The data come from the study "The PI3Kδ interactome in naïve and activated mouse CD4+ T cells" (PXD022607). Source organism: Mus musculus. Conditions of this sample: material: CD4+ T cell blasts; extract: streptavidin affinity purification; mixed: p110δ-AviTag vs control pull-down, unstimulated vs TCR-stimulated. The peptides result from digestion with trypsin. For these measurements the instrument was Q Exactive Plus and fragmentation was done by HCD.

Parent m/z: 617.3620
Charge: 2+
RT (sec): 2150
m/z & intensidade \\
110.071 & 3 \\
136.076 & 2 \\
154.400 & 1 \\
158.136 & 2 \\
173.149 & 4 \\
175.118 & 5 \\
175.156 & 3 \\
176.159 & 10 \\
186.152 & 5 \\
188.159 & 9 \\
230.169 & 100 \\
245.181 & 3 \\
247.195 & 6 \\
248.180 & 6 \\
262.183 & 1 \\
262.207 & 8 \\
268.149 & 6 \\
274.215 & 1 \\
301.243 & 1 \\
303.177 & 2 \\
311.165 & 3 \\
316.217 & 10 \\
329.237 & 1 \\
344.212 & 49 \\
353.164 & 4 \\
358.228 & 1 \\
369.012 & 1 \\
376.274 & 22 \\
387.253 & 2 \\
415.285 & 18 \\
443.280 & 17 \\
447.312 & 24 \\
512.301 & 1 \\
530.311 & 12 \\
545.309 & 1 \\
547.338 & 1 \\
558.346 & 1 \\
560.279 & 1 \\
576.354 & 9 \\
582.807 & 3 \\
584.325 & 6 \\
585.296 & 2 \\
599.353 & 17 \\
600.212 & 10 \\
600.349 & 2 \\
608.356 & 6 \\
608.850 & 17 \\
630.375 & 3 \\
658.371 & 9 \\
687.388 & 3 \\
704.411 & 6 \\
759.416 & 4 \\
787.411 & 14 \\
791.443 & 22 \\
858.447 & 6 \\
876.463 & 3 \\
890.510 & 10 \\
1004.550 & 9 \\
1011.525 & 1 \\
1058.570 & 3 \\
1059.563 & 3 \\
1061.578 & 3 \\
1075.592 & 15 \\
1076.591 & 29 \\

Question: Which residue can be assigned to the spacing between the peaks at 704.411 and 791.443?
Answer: The difference is 87.032, which corresponds to serine (S), residue mass 87.032.

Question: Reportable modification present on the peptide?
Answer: Reportable modification: yes; a TMT 6/10/11-plex tag on the N-terminus and a TMT 6/10/11-plex tag on K7.

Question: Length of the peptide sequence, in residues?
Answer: It has 7 residues.

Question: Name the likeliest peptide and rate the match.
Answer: (+229.16)-NVSQEAK(+229.16)
Confidence: near certain, 99%

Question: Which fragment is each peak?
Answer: 230.17 (whole tag), 316.22 (a1), 344.21 (b1), 376.27 (y1), 415.29 (a2), 443.28 (b2), 447.31 (y2), 512.30 (b3-H2O), 530.31 (b3), 558.35 (y3-H2O), 576.35 (y3), 608.36 (precursor-H2O++), 608.85 (precursor-NH3++), 630.38 (a4), 658.37 (b4), 687.39 (y4-NH3), 704.41 (y4), 759.42 (a5), 787.41 (b5), 791.44 (y5), 858.45 (b6), 890.51 (y6)